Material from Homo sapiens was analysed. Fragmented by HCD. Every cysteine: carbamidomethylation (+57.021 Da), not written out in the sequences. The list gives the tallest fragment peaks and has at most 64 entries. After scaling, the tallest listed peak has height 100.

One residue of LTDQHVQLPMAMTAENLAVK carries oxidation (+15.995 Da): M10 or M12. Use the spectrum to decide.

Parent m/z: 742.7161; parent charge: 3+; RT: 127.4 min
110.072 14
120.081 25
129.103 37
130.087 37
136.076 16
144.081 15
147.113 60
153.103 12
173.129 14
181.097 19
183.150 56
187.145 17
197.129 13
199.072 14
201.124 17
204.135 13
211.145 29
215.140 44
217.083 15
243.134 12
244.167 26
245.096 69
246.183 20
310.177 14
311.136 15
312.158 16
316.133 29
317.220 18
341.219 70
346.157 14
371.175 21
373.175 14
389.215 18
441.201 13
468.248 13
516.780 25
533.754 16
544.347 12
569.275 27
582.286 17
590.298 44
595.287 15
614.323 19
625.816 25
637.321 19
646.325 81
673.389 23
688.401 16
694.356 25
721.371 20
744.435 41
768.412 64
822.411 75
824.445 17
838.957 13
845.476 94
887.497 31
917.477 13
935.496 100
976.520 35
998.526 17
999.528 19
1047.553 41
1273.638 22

The signal assigned to b10^2 at 590.298, y9 at 976.520 and y10 at 1047.553 is compatible with M10 and not with M12. Site assignment: M10 (LTDQHVQLPM[Oxidation]AMTAENLAVK).

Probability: 0.99
Assigned peaks: imm H = 110.072, y1-18 = 129.103, y1-17 = 130.087, y1 = 147.113, LP-28 internal = 183.150, a2 = 187.145, b2-18 = 197.129, TD-18 internal = 199.072, LP internal = 211.145, b2 = 215.140, TD internal = 217.083, PM[Oxidation] internal = 245.096, y2 = 246.183, b3-18 = 312.158, PM[Oxidation]A internal = 316.133, y3 = 317.220, VQL internal = 341.219, b4-17 = 441.201, b8^2 = 468.248, b9^2 = 516.780, y5 = 544.347, b10^2 = 590.298, b5 = 595.287, y12-64^2 = 614.323, b11^2 = 625.816, y12-18^2 = 637.321, y12^2 = 646.325, y6 = 673.389, b6 = 694.356, y7 = 744.435, b7 = 822.411, y8 = 845.476, b8 = 935.496, y9 = 976.520, y10 = 1047.553, y12-18 = 1273.638